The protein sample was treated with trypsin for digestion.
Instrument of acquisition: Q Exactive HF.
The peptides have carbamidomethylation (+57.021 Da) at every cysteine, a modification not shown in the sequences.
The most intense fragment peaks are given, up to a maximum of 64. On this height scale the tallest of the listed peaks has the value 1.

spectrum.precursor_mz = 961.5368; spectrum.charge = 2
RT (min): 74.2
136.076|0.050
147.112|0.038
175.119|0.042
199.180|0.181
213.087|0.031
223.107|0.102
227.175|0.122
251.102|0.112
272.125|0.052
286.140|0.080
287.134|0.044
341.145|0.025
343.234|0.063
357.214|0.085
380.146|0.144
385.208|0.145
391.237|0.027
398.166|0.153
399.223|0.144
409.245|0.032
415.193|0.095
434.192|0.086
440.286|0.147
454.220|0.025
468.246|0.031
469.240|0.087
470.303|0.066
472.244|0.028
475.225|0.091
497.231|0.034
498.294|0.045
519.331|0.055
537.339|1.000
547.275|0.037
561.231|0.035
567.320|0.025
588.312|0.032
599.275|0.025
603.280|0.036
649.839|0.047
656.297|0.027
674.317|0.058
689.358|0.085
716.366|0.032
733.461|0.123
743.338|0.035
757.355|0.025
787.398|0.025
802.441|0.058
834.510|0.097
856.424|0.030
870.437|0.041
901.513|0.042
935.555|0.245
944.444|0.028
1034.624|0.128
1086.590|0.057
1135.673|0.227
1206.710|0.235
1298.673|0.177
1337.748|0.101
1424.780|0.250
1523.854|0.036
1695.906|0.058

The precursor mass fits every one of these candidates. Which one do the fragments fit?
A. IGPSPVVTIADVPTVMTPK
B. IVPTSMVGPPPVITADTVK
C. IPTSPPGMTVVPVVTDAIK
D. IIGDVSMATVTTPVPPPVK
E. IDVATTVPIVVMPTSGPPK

D
b and y ions matched: 2 for A, 3 for B, 3 for C, 19 for D and 3 for E.

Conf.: 99%
Fragment matches: 147.112 (y1), 199.180 (a2), 227.175 (b2), 272.125 (int GDV), 286.140 (int IGD), 343.234 (y3), 385.208 (int IGDV), 391.237 (int PVPP), 399.223 (b4), 440.286 (y4), 498.294 (b5), 537.339 (y5), 716.366 (b7), 733.461 (y7), 787.398 (b8), 834.510 (y8), 870.437 (b9-H2O), 935.555 (y9), 1034.624 (y10), 1135.673 (y11), 1206.710 (y12), 1337.748 (y13), 1424.780 (y14), 1523.854 (y15), 1695.906 (y17)